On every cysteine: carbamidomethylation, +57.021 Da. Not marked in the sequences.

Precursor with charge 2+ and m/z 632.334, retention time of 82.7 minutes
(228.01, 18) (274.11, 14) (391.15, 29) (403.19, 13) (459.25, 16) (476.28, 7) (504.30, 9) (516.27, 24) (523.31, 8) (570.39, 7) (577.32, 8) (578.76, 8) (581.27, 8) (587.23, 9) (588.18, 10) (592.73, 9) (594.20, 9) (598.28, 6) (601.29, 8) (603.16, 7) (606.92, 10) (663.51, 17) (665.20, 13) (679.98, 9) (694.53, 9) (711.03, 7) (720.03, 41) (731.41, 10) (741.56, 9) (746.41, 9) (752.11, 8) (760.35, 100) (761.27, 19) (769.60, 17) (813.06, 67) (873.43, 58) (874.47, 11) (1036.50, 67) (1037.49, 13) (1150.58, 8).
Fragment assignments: 228.01 = b2+, 274.11 = y2+, 391.15 = b3+, 403.19 = y3+, 476.28 = a4+, 504.30 = b4+, 516.27 = y4+, 760.35 = y6+, 761.27 = y6+ isotope, 873.43 = y7+, 874.47 = y7+ isotope, 1036.50 = y8+, 1037.49 = y8+ isotope, 1150.58 = y9+
Possible identities: {"INYLEDLEVR": 0.99}
Modified residues: none
Elemental formula: C56H90N14O19
Intensity explained: 53%
Source protein: DNA ligase (ligA, Q601T8)
Position in protein: 165-174
Species: Mesomycoplasma hyopneumoniae
Residues whose order the peaks leave open: E5-D6, V9-R10

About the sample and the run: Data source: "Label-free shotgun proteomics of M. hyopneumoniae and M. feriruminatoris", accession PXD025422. Organisms in this study: Mesomycoplasma hyopneumoniae 232 and Mycoplasma feriruminatoris. Conditions of this sample: strain: 232; material: cells; medium: Hayflick medium without glucose with 0.5% sodium pyruvate; time: 48 h growth. Digestion enzyme: trypsin. Fragment spectra were generated by CID and measured on LTQ Orbitrap Velos. Expect fragment mass errors of up to 0.5 m/z.